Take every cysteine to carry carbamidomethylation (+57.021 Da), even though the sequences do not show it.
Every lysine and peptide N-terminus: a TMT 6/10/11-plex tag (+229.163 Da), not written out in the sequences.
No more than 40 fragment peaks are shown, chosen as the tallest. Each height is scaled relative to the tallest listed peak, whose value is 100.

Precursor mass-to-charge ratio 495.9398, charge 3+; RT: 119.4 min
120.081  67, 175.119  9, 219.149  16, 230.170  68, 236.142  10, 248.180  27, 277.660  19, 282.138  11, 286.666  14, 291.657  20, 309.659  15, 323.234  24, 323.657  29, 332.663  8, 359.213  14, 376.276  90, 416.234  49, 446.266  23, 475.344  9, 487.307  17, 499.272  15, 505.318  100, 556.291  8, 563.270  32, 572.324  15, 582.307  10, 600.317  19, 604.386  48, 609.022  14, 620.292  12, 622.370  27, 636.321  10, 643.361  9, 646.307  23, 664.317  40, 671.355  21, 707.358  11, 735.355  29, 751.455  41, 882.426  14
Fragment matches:
m/z 505.318: y2
m/z 376.276: y1
m/z 230.170: cleaved tag
m/z 120.081: F immonium
m/z 416.234: b2
m/z 604.386: y3
m/z 751.455: y4
m/z 664.317: b4
m/z 563.270: b3
m/z 735.355: b5
m/z 646.307: b4-18
m/z 671.355: b5-64
m/z 600.317: b4-64
m/z 487.307: y2-18
m/z 499.272: b3-64
m/z 359.213: b1
m/z 882.426: b6
m/z 707.358: a5
m/z 636.321: a4
Matches: {"EGM(ox)TAFVEK": 0.99}
Modified residues: oxidation on M3
Formula: C60[13C]8H110N12[15N]2O20S
Bonds covered: 8 of 8
Order taken from the database: none

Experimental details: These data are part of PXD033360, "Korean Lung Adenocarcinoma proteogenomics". Material from Homo sapiens was analysed. Recorded for this sample: material: lung tissue; clinical group: never-smoker lung adenocarcinoma without EGFR or ALK alteration; extract: tryptic peptides, high-pH reversed-phase fraction, global proteome; fraction: 17. The enzyme used for digestion was trypsin. Instrument used: Q Exactive. Fragmentation used: HCD.